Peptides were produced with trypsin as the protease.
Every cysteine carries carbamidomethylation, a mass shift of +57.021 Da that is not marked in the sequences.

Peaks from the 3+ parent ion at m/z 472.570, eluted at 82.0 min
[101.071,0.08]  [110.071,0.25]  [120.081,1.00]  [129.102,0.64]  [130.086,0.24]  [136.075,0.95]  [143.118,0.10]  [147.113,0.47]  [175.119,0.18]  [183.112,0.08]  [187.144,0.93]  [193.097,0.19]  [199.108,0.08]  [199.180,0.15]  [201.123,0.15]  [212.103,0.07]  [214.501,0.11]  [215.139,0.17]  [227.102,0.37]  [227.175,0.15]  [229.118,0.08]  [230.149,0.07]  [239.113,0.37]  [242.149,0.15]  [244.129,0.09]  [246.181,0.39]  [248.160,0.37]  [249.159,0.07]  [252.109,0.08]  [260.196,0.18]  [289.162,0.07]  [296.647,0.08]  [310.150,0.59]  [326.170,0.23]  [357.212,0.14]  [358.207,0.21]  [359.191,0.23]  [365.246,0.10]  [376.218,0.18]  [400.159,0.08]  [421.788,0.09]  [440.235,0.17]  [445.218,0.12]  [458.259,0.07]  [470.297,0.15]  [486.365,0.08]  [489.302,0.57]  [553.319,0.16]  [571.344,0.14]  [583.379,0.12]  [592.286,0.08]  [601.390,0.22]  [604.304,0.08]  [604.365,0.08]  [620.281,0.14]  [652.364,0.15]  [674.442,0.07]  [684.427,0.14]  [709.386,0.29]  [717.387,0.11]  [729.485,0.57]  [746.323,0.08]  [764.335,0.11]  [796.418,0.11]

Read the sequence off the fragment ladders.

Precursor m/z 472.570 at 3+ works out to 1414.688 Da neutral mass.

Series: y; read from: C-terminus; start: water plus a proton (19.018):
y1 147.113: +128.095 = K
y2 248.160: +101.047 = T
y3 376.218: +128.058 = Q
y4 489.302: +113.084 = L/I
y5 652.364: +163.062 = Y
y6 709.386: +57.022 = G
y7 796.418: +87.032 = S
MH+ minus the last y ion: 619.28 = an open gap

b ladder as read from the N-terminus, with a proton (1.007) as the base:
b2 239.113: +238.106 = tentatively H + T, order unknown
b3 310.150: +71.037 = A
b5 620.281: +310.131 = tentatively F + Y, order unknown
b7 764.335: +144.054 = tentatively G + S, order unknown

Result: {238.106}A{310.131}SGYLQTK, incomplete where a mass is shown. I and L are not distinguished.

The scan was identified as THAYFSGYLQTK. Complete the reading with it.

TH weighs 238.107, for the gap of 238.106.
YF weighs 310.132, for the gap of 310.131.
Its calculated mass is 1414.688 Da, and the precursor gives 1414.688.

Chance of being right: 99%
Fragment assignments: 101.071: imm(Q), 110.071: imm(H), 120.081: imm(F), 129.102: y1-H2O, 130.086: y1-NH3, 136.075: imm(Y), 147.113: y1, 230.149: y2-H2O, 239.113: b2, 242.149: internal-LQ, 248.160: y2, 310.150: b3, 358.207: y3-H2O, 359.191: y3-NH3, 376.218: y3, 489.302: y4, 592.286: a5, 620.281: b5, 652.364: y5, 709.386: y6, 746.323: b7-H2O, 764.335: b7, 796.418: y7